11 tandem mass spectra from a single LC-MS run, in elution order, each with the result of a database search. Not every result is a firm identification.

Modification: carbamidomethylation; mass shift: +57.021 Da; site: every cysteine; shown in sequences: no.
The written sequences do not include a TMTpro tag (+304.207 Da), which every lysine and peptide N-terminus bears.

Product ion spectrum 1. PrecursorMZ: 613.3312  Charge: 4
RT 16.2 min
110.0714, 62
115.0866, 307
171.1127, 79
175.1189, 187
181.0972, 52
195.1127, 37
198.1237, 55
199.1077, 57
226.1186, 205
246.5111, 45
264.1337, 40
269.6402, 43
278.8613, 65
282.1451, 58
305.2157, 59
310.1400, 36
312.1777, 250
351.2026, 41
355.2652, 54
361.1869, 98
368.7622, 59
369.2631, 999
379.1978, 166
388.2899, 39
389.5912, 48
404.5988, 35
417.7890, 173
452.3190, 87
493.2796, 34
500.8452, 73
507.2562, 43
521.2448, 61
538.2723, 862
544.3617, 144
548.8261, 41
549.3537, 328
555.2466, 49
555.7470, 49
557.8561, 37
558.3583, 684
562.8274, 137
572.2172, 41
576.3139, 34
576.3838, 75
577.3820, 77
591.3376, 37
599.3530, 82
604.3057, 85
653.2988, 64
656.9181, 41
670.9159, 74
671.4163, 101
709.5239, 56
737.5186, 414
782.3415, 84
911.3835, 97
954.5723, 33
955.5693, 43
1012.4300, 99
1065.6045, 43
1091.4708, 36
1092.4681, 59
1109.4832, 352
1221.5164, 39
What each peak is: y1 +R (175.1189) | y2 +H (312.1777) | y4 +PE (538.2723) | y4^2 (269.6402) | y5 +D (653.2988) | y6 +E (782.3415) | y7 +E (911.3835) | y8 +T (1012.4300) | y9 +P (1109.4832) | y9^2 (555.2466) | b1 +K (737.5186) | b1^2 (369.2631) | b2^2 +P (417.7890) | b5^2 +PPS (558.3583) | b7^2 +PQ (670.9159) | y4-NH3 (521.2448) | y9-H2O (1091.4708) | y9-NH3 (1092.4681) | b5-H2O^2 (549.3537) | a1 (709.5239) | internal PT-CO (171.1127) | internal PT-H2O (181.0972) | internal PP (195.1127) | internal PQ-CO (198.1237) | internal PT (199.1077) | internal PQ (226.1186) | internal PPS-H2O (264.1337) | internal PPS (282.1451) | internal PPPS (379.1978) | internal PPSPQ (507.2562) | internal PTEED (572.2172) | internal PPPSPQ (604.3057) | imm H (110.0714) | tag ion (305.2157) | y9^2 M+1 (555.7470) | b7^2 M+1 (671.4163)
Candidate: KPPPSPQPTEEDPEHR as its M+1 isotope
Estimated probability: 0.99

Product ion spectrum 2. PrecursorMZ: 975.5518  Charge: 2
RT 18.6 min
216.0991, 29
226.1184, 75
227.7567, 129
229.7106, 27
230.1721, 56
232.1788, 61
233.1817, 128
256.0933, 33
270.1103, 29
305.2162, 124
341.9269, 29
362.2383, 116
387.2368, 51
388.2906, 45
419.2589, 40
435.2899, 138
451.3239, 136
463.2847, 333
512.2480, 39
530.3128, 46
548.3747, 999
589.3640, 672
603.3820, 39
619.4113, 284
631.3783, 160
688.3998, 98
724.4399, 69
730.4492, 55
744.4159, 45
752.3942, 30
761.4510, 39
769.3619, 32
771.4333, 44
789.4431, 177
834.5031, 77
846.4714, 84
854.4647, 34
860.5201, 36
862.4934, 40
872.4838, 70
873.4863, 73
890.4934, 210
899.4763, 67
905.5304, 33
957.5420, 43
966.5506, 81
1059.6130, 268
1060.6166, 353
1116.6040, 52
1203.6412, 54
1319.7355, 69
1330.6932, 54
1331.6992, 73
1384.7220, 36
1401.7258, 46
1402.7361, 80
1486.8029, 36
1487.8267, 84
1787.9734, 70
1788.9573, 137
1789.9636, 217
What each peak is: y1 +K (451.3239) | y2 +P (548.3747) | y3 +A (619.4113) | y5 +SQ (834.5031) | y6 +A (905.5304) | y8 +PG (1059.6130) | y8^2 (530.3128) | y13 (1486.8029) | b1 +G (362.2383) | b2 +T (463.2847) | b4 +PA (631.3783) | b5 +G (688.3998) | b6 +T (789.4431) | b7 +T (890.4934) | b12 (1330.6932) | b13 +A (1401.7258) | y4-NH3 (730.4492) | b6-H2O (771.4333) | b7-H2O (872.4838) | b13-NH3 (1384.7220) | a2 (435.2899) | a4 (603.3820) | a6 (761.4510) | a7 (862.4934) | parent-NH3^2 (966.5506) | internal SQ (216.0991) | internal PAG (226.1184) | internal PGASQA (512.2480) | tag ion (305.2162) | b7-H2O M+1 (873.4863) | y8 M+1 (1060.6166) | b12 M+1 (1331.6992) | b13 M+1 (1402.7361)
Candidate: GTPAGTTPGASQAPK as its M+1 isotope
Estimated probability: 0.99

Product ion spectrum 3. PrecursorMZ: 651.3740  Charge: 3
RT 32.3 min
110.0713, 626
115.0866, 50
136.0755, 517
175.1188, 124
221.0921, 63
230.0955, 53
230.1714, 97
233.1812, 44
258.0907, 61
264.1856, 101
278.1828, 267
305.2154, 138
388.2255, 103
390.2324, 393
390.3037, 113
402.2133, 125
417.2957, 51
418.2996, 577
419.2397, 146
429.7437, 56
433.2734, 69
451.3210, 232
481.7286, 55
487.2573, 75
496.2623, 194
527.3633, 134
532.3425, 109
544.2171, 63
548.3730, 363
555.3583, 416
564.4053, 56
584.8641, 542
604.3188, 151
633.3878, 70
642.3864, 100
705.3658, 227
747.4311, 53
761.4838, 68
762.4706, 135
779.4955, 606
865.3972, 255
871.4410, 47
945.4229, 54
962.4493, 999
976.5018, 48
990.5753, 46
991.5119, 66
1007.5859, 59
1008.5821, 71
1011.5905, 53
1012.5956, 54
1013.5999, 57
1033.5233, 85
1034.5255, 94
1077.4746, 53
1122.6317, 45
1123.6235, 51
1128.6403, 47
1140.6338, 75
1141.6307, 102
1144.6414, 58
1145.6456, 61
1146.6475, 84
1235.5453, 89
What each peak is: y1 +K (451.3210) | y2 +P (548.3730) | b1 +Q (433.2734) | b2 +V (532.3425) | b3 +T (633.3878) | b4 +N (747.4311) | b7 +GGD (976.5018) | b8 +G (1033.5233) | tag ion (305.2154) | b8 M+1 (1034.5255)
Candidate: QVTNGGDGVTAVPK as its M+1 isotope
Estimated probability: 0.80
Competing matches: anything else [0.20]

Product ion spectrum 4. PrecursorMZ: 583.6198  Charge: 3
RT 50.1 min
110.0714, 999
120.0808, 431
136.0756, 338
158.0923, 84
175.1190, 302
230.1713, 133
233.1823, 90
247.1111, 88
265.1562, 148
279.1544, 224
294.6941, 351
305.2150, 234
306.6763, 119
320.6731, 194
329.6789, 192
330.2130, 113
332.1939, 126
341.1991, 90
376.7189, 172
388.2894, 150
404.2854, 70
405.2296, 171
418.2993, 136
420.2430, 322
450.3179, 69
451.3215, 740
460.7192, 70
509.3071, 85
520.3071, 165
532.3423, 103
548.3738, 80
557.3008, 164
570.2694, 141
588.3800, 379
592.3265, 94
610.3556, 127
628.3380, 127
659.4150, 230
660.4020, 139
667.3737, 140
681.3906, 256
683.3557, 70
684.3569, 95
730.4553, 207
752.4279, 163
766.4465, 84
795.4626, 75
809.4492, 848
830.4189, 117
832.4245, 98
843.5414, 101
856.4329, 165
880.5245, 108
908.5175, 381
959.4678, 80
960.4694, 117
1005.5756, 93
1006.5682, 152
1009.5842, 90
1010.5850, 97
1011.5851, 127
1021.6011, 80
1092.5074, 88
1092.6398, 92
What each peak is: y1 +R (175.1190) | y4 +YMT (570.2694) | y5 +I (683.3557) | y6 +F (830.4189) | y7 +E (959.4678) | b1 +D (420.2430) | b2 +H (557.3008) | b2^2 (279.1544) | b3^2 +T (329.6789) | y1-NH3 (158.0923) | b3-H2O^2 (320.6731) | imm H (110.0714) | imm F (120.0808) | imm Y (136.0756) | tag ion (305.2150) | y5 M+1 (684.3569) | y7 M+1 (960.4694)
Candidate: DHTMEFIYMTR as its M+1 isotope
Estimated probability: 0.99

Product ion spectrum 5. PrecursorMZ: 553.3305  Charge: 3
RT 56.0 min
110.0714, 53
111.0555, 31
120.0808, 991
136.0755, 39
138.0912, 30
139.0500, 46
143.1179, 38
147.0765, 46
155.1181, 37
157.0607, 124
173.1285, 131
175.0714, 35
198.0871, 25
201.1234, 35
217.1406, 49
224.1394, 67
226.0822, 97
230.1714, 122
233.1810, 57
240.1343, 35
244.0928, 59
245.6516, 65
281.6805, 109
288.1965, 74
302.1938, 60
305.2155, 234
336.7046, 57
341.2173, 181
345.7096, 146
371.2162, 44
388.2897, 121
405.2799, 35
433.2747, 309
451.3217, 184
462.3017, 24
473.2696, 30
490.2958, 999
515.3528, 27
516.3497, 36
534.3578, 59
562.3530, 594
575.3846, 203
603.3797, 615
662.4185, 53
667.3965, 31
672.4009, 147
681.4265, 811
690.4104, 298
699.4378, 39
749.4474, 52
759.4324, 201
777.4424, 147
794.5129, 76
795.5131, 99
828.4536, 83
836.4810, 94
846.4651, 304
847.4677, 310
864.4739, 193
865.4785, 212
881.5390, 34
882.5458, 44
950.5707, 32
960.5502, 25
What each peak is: y1 +K (451.3217) | y2 +T[Dehydrated] (534.3578) | y3 +F (681.4265) | y3^2 (341.2173) | y4 +I (794.5129) | y5 +S (881.5390) | b1 +Q (433.2747) | b2 +G (490.2958) | b3 +L (603.3797) | b4 +S (690.4104) | b5 +S (777.4424) | b6 +S (864.4739) | y2-H2O (516.3497) | y6-H2O (950.5707) | b2-NH3 (473.2696) | b4-H2O (672.4009) | b5-H2O (759.4324) | b6-H2O (846.4651) | a1 (405.2799) | a2 (462.3017) | a3 (575.3846) | a4 (662.4185) | a5 (749.4474) | a6 (836.4810) | internal SS-CO (147.0765) | internal SS-H2O (157.0607) | internal LS-CO (173.1285) | internal SS (175.0714) | internal LS (201.1234) | imm F (120.0808) | tag ion (305.2155) | b6-H2O M+1 (847.4677) | b6 M+1 (865.4785)
Candidate: QGLSSSIFT[Dehydrated]K
Estimated probability: 0.90

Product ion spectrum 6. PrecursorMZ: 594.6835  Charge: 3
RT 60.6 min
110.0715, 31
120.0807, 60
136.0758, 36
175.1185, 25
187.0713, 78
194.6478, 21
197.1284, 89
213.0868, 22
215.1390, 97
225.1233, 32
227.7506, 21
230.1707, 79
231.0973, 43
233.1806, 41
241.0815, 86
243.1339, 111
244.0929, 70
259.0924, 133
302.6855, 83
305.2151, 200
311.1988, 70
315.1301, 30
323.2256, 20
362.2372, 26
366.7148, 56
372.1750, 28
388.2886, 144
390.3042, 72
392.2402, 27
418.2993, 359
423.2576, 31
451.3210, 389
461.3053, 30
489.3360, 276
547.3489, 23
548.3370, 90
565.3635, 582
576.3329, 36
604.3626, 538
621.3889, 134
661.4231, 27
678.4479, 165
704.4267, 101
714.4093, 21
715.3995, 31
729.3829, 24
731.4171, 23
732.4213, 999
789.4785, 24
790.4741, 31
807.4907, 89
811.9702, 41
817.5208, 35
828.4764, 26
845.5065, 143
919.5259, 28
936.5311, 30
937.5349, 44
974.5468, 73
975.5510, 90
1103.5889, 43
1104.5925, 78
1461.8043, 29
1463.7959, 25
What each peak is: y1 +K (451.3210) | y2 +N (565.3635) | y3 +L (678.4479) | y4 +E (807.4907) | y5 +E (936.5311) | b1 +I (418.2993) | b2 +A (489.3360) | b3 +D (604.3626) | b4 +Q (732.4213) | b5 +L (845.5065) | b6 +E (974.5468) | b7 +E (1103.5889) | y2-H2O (547.3489) | y2-NH3 (548.3370) | y3-NH3 (661.4231) | y4-H2O (789.4785) | b4-H2O (714.4093) | b4-NH3 (715.3995) | b5-NH3 (828.4764) | a1 (390.3042) | a4 (704.4267) | internal AD (187.0713) | internal LE-CO (215.1390) | internal LE-H2O (225.1233) | internal EE-CO (231.0973) | internal EE-H2O (241.0815) | internal LE (243.1339) | internal DQ (244.0929) | internal EE (259.0924) | internal ADQ (315.1301) | internal LEE (372.1750) | tag ion (305.2151) | y5 M+1 (937.5349) | b6 M+1 (975.5510) | b7 M+1 (1104.5925)
Candidate: IADQLEELNK as its M+1 isotope
Estimated probability: 0.99

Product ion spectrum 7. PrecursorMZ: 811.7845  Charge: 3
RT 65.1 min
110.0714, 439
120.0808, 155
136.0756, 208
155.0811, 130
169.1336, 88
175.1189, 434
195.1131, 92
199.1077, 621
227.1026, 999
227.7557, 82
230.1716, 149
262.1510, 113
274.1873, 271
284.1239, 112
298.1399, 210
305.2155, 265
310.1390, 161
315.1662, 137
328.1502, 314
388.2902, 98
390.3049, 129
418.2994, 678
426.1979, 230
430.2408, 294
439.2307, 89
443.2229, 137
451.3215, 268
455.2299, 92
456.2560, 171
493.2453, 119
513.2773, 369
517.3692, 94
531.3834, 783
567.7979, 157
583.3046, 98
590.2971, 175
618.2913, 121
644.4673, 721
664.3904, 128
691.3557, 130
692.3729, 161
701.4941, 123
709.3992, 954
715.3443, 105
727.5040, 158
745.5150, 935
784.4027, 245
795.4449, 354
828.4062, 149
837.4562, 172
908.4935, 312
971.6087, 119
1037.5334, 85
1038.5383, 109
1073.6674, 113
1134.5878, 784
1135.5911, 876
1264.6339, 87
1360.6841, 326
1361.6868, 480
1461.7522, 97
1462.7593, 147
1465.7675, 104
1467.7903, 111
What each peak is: y1 +R (175.1189) | y2 +S (262.1510) | y4 +PP (456.2560) | y5 +G (513.2773) | y7 +PV (709.3992) | y8 +Q (837.4562) | y9 +A (908.4935) | y10 +E (1037.5334) | y11 +P (1134.5878) | y11^2 (567.7979) | y13 +PE (1360.6841) | b1 +L (418.2994) | b2 +I (531.3834) | b3 +I (644.4673) | b4 +T (745.5150) | b6 +PE (971.6087) | y4-NH3 (439.2307) | y7-NH3 (692.3729) | b4-H2O (727.5040) | a1 (390.3049) | internal GP (155.0811) | internal PP (195.1131) | internal TP (199.1077) | internal PE (227.1026) | internal PEA (298.1399) | internal TPE-H2O (310.1390) | internal TPE (328.1502) | internal PEAQ (426.1979) | tag ion (305.2155) | y10 M+1 (1038.5383) | y11 M+1 (1135.5911) | y13 M+1 (1361.6868)
Candidate: LIITPETPEPEAQPVGPPSR as its M+1 isotope
Estimated probability: 0.99

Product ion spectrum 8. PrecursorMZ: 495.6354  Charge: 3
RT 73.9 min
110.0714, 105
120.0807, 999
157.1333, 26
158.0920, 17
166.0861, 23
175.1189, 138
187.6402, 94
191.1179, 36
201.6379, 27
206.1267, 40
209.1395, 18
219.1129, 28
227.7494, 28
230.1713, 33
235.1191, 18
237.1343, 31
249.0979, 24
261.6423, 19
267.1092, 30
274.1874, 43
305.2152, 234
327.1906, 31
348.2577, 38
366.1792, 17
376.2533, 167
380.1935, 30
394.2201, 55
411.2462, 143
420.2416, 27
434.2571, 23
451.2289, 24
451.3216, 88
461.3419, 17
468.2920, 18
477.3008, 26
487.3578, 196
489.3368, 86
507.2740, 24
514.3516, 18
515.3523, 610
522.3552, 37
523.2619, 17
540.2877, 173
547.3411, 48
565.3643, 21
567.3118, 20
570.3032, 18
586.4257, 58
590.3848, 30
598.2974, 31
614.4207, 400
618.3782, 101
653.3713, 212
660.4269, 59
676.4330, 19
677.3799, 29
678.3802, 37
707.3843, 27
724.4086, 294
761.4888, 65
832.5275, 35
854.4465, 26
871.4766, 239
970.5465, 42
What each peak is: y1 +R (175.1189) | y2 +V (274.1874) | y3 +H (411.2462) | y3^2 (206.1267) | y4 +E (540.2877) | y5 +L (653.3713) | y5^2 (327.1906) | y6 +A (724.4086) | y7 +F (871.4766) | y8 +V (970.5465) | b2 +PI (515.3523) | b3 +V (614.4207) | b4 +F (761.4888) | b5 +A (832.5275) | y1-NH3 (158.0920) | y3-NH3 (394.2201) | y4-NH3 (523.2619) | y4-H2O^2 (261.6423) | y6-NH3 (707.3843) | y7-NH3 (854.4465) | a2 (487.3578) | a3 (586.4257) | internal FA-CO (191.1179) | internal HV-CO (209.1395) | internal FA (219.1129) | internal HV (237.1343) | internal EH-H2O (249.0979) | internal EH (267.1092) | internal EHV (366.1792) | internal LEH (380.1935) | internal ALEH (451.2289) | imm H (110.0714) | imm F (120.0807) | tag ion (305.2152)
Candidate: PIVFALEHVR
Estimated probability: 0.99

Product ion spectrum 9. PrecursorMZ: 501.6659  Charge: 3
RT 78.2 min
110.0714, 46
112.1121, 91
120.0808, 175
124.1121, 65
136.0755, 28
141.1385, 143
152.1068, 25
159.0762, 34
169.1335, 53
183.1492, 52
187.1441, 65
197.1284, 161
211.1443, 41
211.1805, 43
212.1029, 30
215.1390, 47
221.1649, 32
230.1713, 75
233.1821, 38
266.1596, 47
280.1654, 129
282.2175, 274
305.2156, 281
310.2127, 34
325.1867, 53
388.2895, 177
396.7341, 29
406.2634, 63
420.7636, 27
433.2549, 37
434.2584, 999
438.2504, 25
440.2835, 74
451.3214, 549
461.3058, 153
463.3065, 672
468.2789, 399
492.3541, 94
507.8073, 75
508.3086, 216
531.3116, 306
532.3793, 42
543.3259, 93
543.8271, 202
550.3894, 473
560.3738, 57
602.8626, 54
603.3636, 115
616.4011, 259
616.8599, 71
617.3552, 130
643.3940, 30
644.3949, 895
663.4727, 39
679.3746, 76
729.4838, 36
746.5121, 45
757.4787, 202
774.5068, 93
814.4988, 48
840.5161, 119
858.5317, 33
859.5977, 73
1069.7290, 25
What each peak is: y1 +K (451.3214) | y2 +V (550.3894) | y3 +L (663.4727) | y4 +T[Dehydrated] (746.5121) | y5 +L (859.5977) | y7 +PL (1069.7290) | b1 +E (434.2584) | b2 +P (531.3116) | b3 +L (644.3949) | b4 +L (757.4787) | b5 +T[Dehydrated] (840.5161) | y2-H2O (532.3793) | y4-NH3 (729.4838) | a1 (406.2634) | a3 (616.4011) | internal LT[Dehydrated]-CO (169.1335) | internal PL-CO (183.1492) | internal LT[Dehydrated] (197.1284) | internal PL (211.1443) | internal LLT[Dehydrated] (310.2127) | tag ion (305.2156)
Candidate: EPLLT[Dehydrated]LVK
Estimated probability: 0.90

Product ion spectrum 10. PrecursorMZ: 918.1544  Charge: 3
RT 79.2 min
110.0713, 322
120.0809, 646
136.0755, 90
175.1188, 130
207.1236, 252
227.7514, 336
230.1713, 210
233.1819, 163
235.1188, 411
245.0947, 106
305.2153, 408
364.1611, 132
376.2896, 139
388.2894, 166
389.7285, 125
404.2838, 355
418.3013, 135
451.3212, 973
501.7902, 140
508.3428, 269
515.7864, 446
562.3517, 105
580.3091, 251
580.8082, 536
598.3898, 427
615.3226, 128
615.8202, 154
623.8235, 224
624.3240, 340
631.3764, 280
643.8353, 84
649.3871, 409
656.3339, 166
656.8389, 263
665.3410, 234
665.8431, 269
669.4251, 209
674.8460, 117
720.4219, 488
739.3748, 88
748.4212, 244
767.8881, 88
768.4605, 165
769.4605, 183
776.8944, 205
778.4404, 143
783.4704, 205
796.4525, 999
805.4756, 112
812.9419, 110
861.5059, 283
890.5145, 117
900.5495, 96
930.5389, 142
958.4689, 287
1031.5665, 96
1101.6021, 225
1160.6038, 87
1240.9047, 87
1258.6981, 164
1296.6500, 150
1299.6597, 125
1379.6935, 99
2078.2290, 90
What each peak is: y1 +K (451.3212) | y2 +F (598.3898) | y3 +A (669.4251) | y4 +N (783.4704) | y5 +F (930.5389) | y7 +GN (1101.6021) | b1 +V (404.2838) | b3 +GT (562.3517) | b4 +S (649.3871) | b5 +F (796.4525) | b7^2 +PH (515.7864) | b8^2 +E (580.3091) | b9^2 +S (623.8235) | b4-H2O (631.3764) | b5-H2O (778.4404) | b10-H2O^2 (665.3410) | a1 (376.2896) | a5 (768.4605) | internal PH-CO (207.1236) | internal PH (235.1188) | internal PHE (364.1611) | imm H (110.0713) | imm F (120.0809) | tag ion (305.2153) | b8^2 M+1 (580.8082) | b9^2 M+1 (624.3240) | b10-H2O^2 M+1 (665.8431) | a5 M+1 (769.4605)
Candidate: VGTSFPHESTFGVGNFNAFK as its M+1 isotope
Estimated probability: 0.99

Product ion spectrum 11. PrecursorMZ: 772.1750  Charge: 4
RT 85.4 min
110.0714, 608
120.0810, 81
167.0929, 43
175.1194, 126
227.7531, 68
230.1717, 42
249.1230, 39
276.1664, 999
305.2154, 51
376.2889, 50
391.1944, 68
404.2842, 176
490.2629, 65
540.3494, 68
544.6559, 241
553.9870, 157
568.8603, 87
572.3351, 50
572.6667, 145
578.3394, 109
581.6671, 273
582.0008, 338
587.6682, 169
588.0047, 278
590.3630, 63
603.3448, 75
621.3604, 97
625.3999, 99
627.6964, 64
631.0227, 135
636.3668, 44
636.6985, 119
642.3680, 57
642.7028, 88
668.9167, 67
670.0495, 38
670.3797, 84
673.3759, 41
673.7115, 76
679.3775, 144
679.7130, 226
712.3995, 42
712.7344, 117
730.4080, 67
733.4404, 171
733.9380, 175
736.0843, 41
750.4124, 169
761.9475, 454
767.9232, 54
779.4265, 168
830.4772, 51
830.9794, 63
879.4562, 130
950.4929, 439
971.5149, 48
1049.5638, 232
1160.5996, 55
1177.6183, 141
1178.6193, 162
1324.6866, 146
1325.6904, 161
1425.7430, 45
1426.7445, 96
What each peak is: y1 +R (175.1194) | y2 +T (276.1664) | y3 +D (391.1944) | y4 +V (490.2629) | y5 +I (603.3448) | y6 +F (750.4124) | y7 +E (879.4562) | y8 +A (950.4929) | y9 +V (1049.5638) | y10 +Q (1177.6183) | y11 +F (1324.6866) | y12 +T (1425.7430) | b1 +V (404.2842) | b2 +W (590.3630) | b4^2 +GK (540.3494) | b5^2 +G (568.8603) | b6^2 +L (625.3999) | b7^2 +S (668.9167) | b8^2 +E (733.4404) | b9^2 +G (761.9475) | b10^2 +H (830.4772) | b10^3 (553.9870) | b11^3 +T (587.6682) | b12^3 +F (636.6985) | b13^3 +Q (679.3775) | b14^3 +V (712.3995) | b15^3 +A (736.0843) | y10-NH3 (1160.5996) | a1 (376.2889) | internal TF (249.1230) | imm H (110.0714) | imm F (120.0810) | tag ion (305.2154) | b11^3 M+1 (588.0047) | b13^3 M+1 (679.7130) | b14^3 M+1 (712.7344) | b8^2 M+1 (733.9380) | b10^2 M+1 (830.9794) | y10 M+1 (1178.6193) | y11 M+1 (1325.6904) | y12 M+1 (1426.7445)
Candidate: VWGKGLSEGHTFQVAEFIVDTR as its M+1 isotope
Estimated probability: 0.99

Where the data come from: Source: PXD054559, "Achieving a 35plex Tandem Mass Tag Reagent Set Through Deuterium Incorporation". The sample was prepared from Homo sapiens. Experimental condition: material: cells. The peptides come from proteins digested with trypsin. Peptides were fragmented with HCD.